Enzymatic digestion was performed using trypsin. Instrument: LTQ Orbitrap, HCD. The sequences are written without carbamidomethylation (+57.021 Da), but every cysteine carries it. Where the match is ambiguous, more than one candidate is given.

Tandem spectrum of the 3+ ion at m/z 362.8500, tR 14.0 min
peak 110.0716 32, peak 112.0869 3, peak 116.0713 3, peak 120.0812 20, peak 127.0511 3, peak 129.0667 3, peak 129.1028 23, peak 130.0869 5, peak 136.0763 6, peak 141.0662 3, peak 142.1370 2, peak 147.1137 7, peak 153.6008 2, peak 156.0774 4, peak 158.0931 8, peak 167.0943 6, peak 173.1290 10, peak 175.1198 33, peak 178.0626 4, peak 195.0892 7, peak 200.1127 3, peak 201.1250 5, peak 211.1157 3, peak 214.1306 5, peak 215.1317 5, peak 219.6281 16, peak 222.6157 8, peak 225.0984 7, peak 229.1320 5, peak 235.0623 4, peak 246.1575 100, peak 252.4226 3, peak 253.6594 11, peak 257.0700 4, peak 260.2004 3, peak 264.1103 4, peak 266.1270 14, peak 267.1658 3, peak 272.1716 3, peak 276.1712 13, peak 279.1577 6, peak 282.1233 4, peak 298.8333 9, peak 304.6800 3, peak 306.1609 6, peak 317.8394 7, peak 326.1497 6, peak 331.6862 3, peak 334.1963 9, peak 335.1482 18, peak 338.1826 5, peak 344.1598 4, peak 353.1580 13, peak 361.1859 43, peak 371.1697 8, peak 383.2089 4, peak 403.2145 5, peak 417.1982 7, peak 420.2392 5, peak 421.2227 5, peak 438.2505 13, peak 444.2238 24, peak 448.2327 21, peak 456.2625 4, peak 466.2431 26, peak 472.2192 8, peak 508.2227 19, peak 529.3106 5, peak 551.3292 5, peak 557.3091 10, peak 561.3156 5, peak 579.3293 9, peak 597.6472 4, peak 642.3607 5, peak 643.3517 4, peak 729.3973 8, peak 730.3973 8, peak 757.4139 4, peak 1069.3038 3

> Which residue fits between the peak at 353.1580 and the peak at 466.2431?
It works out to 113.0851, which fits leucine or isoleucine (L/I) (residue mass 113.0841).

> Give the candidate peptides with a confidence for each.
AGHSLLM[+15.9949]DAR (confidence 99%)

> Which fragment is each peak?
y2 = 246.1575, y3 = 361.1859, y1 = 175.1198, H immonium = 110.0716, b5 = 466.2431, y4-CH4SO = 444.2238, b5-H2O = 448.2327, y4 = 508.2227, b4-H2O = 335.1482, b3 = 266.1270, b4 = 353.1580, a5 = 438.2505, int SL-CO = 173.1290, y5-CH4SO = 557.3091, b6 = 579.3293, y1-NH3 = 158.0931, int HS = 225.0984, int GH = 195.0892, int GH-CO = 167.0943, y2-NH3 = 229.1320, int SL = 201.1250, b6-H2O = 561.3156, int HSL = 338.1826, int GHS-H2O = 264.1103, int GHS = 282.1233, y3-NH3 = 344.1598, R-NH3 immonium = 112.0869, b2 = 129.0667

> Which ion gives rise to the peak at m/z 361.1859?
The m/z 361.1859 peak is y3, meaning the last 3 residues (DAR), charge 1+.